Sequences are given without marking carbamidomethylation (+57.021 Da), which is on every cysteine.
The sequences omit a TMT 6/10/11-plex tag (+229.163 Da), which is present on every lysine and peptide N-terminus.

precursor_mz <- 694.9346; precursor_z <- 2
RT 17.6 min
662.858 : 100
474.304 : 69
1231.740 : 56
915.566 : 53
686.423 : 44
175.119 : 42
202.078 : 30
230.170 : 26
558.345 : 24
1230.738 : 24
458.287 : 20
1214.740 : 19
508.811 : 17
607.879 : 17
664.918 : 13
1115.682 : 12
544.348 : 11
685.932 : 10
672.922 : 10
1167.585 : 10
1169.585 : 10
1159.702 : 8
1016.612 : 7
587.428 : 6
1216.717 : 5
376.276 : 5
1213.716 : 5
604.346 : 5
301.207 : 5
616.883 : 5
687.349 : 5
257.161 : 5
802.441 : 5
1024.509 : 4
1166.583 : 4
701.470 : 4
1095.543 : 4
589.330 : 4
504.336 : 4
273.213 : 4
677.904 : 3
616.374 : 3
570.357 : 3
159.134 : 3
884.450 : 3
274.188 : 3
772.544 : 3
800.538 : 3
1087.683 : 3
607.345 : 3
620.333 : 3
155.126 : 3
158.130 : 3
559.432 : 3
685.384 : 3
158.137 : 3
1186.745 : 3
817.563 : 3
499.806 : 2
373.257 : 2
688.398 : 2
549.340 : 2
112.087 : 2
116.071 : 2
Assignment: KNVDTVVR, 0.99
Modifications: only the fixed ones | Chemical formula: C55[13C]8H111N15[15N]2O17 | Theoretical neutral mass: 1387.8553 Da | Error: -0.5 ppm | Backbone bonds with an ion: 7 of 7 | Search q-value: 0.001 | Order not fixed by the main ion series: none
Ion assignments:
| m/z | ion |
|---|---|
| 474.30 | y4 |
| 915.57 | b4 |
| 686.42 | p-NH3++ |
| 175.12 | y1 |
| 230.17 | tag ion |
| 558.35 | b6++ |
| 458.29 | b4++ |
| 1214.74 | b7 |
| 508.81 | b5++ |
| 607.88 | b7++ |
| 1115.68 | b6 |
| 685.93 | p-H2O++ |
| 1016.61 | b5 |
| 587.43 | b1 |
| 257.16 | y2-NH3 |
| 802.44 | y7 |
| 701.47 | b2 |
| 589.33 | y5 |
| 274.19 | y2 |
| 772.54 | a3 |
| 800.54 | b3 |
| 1087.68 | a6 |
| 559.43 | a1 |
| 499.81 | b5-H2O++ |
| 373.26 | y3 |
| 688.40 | y6 |
| 549.34 | b6-H2O++ |
| 112.09 | immonium R-NH3 |

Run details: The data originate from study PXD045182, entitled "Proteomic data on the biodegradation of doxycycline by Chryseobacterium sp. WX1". Source organism: Chryseobacterium sp. P567. Sample details: strain: WX1; material: cells; time: 24 h; medium: doxycycline degradation medium. Proteins were subjected to digestion with trypsin. MS instrument: Orbitrap Exploris 480 | fragmentation: HCD.